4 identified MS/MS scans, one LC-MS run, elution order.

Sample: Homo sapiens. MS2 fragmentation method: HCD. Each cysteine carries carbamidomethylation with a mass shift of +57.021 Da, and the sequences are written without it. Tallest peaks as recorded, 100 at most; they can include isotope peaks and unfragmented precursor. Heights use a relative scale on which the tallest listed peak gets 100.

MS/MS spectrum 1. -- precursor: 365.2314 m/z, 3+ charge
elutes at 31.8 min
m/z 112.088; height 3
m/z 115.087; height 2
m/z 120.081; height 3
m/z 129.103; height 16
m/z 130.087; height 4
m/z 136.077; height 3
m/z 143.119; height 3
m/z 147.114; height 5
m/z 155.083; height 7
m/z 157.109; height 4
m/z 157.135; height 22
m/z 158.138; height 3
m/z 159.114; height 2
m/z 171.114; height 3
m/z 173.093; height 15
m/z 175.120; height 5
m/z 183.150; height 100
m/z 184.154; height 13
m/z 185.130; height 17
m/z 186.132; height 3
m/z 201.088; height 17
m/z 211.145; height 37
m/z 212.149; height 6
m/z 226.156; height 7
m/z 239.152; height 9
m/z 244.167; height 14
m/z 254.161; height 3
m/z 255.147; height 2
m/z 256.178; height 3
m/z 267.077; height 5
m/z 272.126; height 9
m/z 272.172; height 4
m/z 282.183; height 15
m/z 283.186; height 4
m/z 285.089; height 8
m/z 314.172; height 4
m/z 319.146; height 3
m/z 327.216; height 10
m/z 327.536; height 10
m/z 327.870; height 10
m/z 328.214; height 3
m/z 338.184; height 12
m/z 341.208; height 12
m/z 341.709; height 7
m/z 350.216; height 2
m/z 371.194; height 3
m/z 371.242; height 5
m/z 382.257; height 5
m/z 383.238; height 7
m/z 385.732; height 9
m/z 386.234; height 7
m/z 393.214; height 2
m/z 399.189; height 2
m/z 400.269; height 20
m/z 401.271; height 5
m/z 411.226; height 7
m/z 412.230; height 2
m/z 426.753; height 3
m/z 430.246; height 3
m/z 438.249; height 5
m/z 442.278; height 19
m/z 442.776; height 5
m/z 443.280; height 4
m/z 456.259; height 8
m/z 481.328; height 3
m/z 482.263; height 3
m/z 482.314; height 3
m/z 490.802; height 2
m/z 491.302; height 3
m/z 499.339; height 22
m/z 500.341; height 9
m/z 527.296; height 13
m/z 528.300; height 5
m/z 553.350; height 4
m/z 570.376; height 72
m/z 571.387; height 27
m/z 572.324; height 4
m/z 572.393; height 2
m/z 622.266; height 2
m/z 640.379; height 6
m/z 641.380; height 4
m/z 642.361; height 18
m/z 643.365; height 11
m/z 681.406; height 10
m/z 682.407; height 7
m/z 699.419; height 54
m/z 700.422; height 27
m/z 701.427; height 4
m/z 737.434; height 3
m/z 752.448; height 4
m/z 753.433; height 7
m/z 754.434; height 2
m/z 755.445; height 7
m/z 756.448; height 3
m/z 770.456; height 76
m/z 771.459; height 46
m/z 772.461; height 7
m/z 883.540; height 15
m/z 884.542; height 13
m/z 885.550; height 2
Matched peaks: y1 at 147.114 | y2 at 244.167 | y3 at 400.269 | y4 at 499.339 | y5 at 570.376 | y6 at 699.419 | y6^2+ at 350.216 | y7 at 770.456 | y7^2+ at 385.732 | y8 at 883.540 | y8^2+ at 442.278 | y9^2+ at 490.802 | y9^3+ at 327.536 | b2 at 211.145 | y1-18 at 129.103 | y1-17 at 130.087 | y2-18 at 226.156 | y3-18 at 382.257 | y3-17 at 383.238 | y4-18 at 481.328 | y4-17 at 482.314 | y5-17 at 553.350 | y6-18 at 681.406 | y6-18^2+ at 341.208 | y7-18 at 752.448 | y7-17 at 753.433 | a2 at 183.150 | int. AV-28 at 143.119 | int. LA-28 at 157.135 | int. AV at 171.114 | int. AE-28 at 173.093 | int. LA at 185.130 | int. AE at 201.088 | int. RP at 254.161 | int. VR at 256.178 | int. AEA at 272.126 | int. PLA at 282.183 | int. LAE at 314.172 | int. AVR at 327.216 | int. AEAV at 371.194 | int. PLAE at 411.226 | int. EAVR at 456.259 | int. PLAEA at 482.263 | imm(R-17) at 112.088 | int. LA-28 isotope at 158.138 | a2 isotope at 184.154 | int. LA isotope at 186.132 | b2 isotope at 212.149 | int. PLA isotope at 283.186 | y9^3+ isotope at 327.870 | y6-18^2+ isotope at 341.709 | y7^2+ isotope at 386.234 | y3 isotope at 401.271 | int. PLAE isotope at 412.230 | y8^2+ isotope at 442.776 | y8^2+ 2nd isotope at 443.280 | y9^2+ isotope at 491.302 | y4 isotope at 500.341 | y6-18 isotope at 682.407 | y6 isotope at 700.422 | y6 2nd isotope at 701.427 | y7-17 isotope at 754.434 | y7 isotope at 771.459 | y7 2nd isotope at 772.461 | y8 isotope at 884.542 | y8 2nd isotope at 885.550
Rank 1: LPLAEAVRPK
Est. probability: 0.99
Bonds covered: 9 of 9
Source protein: Synapse-associated protein 1 (SYAP1, Q96A49)
Order taken from the database: none

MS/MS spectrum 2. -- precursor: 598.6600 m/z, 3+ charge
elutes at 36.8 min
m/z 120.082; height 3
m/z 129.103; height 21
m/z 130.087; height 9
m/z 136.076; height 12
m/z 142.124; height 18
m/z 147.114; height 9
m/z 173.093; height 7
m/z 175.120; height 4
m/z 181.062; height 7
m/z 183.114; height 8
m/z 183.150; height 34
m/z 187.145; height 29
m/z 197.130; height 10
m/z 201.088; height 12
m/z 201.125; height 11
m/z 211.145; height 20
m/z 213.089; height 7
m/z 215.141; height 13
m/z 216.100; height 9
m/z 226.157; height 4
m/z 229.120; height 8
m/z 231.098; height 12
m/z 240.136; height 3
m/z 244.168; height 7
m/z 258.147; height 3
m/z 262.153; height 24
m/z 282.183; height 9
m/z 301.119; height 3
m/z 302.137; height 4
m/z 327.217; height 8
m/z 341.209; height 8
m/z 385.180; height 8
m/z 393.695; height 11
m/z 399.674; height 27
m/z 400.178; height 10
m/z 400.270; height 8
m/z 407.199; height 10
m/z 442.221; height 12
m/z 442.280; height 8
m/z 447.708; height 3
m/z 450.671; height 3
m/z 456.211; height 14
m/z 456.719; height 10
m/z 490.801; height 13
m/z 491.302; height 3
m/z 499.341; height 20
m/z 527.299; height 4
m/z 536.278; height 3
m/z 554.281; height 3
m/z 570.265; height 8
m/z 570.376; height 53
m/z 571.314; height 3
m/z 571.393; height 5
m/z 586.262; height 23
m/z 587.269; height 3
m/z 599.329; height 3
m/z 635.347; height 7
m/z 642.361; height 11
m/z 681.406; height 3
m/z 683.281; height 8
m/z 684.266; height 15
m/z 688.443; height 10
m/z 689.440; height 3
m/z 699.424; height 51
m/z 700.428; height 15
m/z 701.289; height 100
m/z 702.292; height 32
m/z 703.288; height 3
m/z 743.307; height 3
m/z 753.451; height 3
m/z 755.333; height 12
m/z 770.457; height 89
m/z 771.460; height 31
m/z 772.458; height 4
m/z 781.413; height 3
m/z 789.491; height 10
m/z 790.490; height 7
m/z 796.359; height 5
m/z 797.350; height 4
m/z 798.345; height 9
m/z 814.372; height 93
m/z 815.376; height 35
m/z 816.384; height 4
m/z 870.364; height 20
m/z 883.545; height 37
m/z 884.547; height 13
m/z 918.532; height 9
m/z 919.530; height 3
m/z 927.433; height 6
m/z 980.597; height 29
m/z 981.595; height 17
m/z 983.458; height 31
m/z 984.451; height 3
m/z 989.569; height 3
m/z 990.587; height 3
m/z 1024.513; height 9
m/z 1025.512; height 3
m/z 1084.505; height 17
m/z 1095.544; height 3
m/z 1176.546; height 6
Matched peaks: y1 at 147.114 | y2 at 244.168 | y3 at 400.270 | y4 at 499.341 | y5 at 570.376 | y6 at 699.424 | y7 at 770.457 | y8 at 883.545 | y8^2+ at 442.280 | y9 at 980.597 | y9^2+ at 490.801 | b5 at 586.262 | b6 at 701.289 | b7 at 814.372 | b9 at 1024.513 | b10 at 1095.544 | y1-18 at 129.103 | y1-17 at 130.087 | y2-18 at 226.157 | y6-18 at 681.406 | y6-18^2+ at 341.209 | b6-18 at 683.281 | b6-17 at 684.266 | b7-18 at 796.359 | b7-17 at 797.350 | b8-17^2+ at 447.708 | int. AE-28 at 173.093 | int. LP-28 at 183.150 | int. AE at 201.088 | int. DL-28 at 201.125 | int. LP at 211.145 | int. DL at 229.120 | int. PLA at 282.183 | int. AVR at 327.217 | y9^2+ isotope at 491.302 | b5 isotope at 587.269 | y6 isotope at 700.428 | b6 isotope at 702.292 | y7 isotope at 771.460 | y7 2nd isotope at 772.458 | b7 isotope at 815.376 | b7 2nd isotope at 816.384 | y8 isotope at 884.547 | y9 isotope at 981.595 | b9 isotope at 1025.512
Rank 1: N(deam)GREQDLPLAEAVRPK
Est. probability: 0.90
Could also be: NGREQ(deam)DLPLAEAVRPK [0.05]
The site of the modification is ambiguous.
Bonds covered: 11 of 15
Source protein: Synapse-associated protein 1 (SYAP1, Q96A49)
Order taken from the database: N1-Q5

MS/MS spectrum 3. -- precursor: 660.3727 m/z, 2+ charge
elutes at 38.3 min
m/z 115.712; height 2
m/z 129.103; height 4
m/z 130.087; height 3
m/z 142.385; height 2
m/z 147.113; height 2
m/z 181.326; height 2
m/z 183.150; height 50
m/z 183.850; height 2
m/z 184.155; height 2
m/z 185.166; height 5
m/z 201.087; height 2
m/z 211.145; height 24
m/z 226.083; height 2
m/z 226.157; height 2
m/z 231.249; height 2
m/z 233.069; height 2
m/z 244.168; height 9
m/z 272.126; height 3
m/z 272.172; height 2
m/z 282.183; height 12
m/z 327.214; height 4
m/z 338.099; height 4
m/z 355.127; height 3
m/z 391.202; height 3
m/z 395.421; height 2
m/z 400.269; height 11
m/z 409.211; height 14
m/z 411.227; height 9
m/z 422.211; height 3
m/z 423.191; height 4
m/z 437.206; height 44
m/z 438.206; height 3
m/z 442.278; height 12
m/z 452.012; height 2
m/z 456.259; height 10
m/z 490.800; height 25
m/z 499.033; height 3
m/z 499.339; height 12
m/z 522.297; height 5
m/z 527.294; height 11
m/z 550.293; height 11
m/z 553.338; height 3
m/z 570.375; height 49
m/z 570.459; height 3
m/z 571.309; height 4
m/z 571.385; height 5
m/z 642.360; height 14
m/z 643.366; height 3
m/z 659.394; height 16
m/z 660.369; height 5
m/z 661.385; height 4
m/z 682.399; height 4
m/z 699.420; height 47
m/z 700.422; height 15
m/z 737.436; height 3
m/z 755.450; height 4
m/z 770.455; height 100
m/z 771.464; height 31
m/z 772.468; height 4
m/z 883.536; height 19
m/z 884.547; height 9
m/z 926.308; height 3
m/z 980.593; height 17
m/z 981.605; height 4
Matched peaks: y1 at 147.113 | y2 at 244.168 | y3 at 400.269 | y4 at 499.339 | y5 at 570.375 | y6 at 699.420 | y7 at 770.455 | y8 at 883.536 | y8^2+ at 442.278 | y9 at 980.593 | y9^2+ at 490.800 | b4 at 437.206 | b5 at 550.293 | y1-18 at 129.103 | y1-17 at 130.087 | y2-18 at 226.157 | y6-17 at 682.399 | a4 at 409.211 | a5 at 522.297 | int. LP-28 at 183.150 | int. AE at 201.087 | int. LP at 211.145 | int. AEA at 272.126 | int. PLA at 282.183 | int. AVR at 327.214 | int. PLAE at 411.227 | int. EAVR at 456.259 | int. LP-28 isotope at 184.155 | b4 isotope at 438.206 | y6 isotope at 700.422 | y7 isotope at 771.464 | y7 2nd isotope at 772.468 | y8 isotope at 884.547 | y9 isotope at 981.605
Rank 1: (pyro)-QDLPLAEAVRPK
Est. probability: 0.99
Bonds covered: 9 of 11
Source protein: Synapse-associated protein 1 (SYAP1, Q96A49)
Order taken from the database: Q1-L3

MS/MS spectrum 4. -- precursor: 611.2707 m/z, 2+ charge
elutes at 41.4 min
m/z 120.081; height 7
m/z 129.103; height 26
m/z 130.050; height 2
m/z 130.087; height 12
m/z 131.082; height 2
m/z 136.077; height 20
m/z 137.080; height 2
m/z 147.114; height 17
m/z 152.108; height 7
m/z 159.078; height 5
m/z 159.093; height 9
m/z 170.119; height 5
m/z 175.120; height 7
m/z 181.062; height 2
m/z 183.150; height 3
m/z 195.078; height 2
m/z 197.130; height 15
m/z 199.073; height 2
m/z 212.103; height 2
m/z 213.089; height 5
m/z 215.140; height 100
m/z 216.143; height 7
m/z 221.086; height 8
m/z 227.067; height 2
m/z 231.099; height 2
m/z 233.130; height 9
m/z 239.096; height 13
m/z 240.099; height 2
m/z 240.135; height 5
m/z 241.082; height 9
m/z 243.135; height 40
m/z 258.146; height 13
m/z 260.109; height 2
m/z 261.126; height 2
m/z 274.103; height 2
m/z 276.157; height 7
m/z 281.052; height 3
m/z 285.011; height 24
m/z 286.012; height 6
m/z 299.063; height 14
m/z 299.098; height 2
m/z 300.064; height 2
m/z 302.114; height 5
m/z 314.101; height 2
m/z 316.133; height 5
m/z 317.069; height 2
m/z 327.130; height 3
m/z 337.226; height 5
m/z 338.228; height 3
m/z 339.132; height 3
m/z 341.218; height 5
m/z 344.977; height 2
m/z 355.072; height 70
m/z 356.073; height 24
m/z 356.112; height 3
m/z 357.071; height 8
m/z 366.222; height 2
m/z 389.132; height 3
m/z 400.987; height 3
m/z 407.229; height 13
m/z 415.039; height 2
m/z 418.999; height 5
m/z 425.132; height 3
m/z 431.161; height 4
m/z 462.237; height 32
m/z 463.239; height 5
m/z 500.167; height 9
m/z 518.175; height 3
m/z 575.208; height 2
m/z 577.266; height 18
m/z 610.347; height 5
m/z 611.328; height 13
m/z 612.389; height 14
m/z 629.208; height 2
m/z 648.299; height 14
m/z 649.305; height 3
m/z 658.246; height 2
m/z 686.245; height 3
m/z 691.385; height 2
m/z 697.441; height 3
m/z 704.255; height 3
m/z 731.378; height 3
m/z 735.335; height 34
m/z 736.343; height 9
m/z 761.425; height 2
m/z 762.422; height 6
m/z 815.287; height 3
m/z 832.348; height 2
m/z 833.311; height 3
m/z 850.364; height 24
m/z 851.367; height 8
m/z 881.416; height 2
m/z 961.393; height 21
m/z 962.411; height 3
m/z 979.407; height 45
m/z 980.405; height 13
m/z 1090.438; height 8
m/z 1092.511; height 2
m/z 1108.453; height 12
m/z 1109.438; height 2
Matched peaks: y1 at 147.114 | y2 at 276.157 | y3 at 462.237 | y4 at 577.266 | y5 at 648.299 | y6 at 735.335 | y7 at 850.364 | y8 at 979.407 | y9 at 1108.453 | b2 at 243.135 | y1-18 at 129.103 | y1-17 at 130.087 | y2-18 at 258.146 | y7-18 at 832.348 | y8-18 at 961.393 | y9-18 at 1090.438 | a2 at 215.140 | int. SA-28 at 131.082 | int. SA at 159.078 | int. DSA at 274.103 | int. DW at 302.114 | int. WE at 316.133 | int. DSAD at 389.132 | int. DWE at 431.161 | imm(W) at 159.093 | a2 isotope at 216.143 | y3 isotope at 463.239 | y5 isotope at 649.305 | y6 isotope at 736.343 | y7 isotope at 851.367 | y8 isotope at 980.405
Rank 1: LEEDSADWEK
Est. probability: 0.99
Bonds covered: 9 of 9
Source protein: Synapse-associated protein 1 (SYAP1, Q96A49)
Order taken from the database: none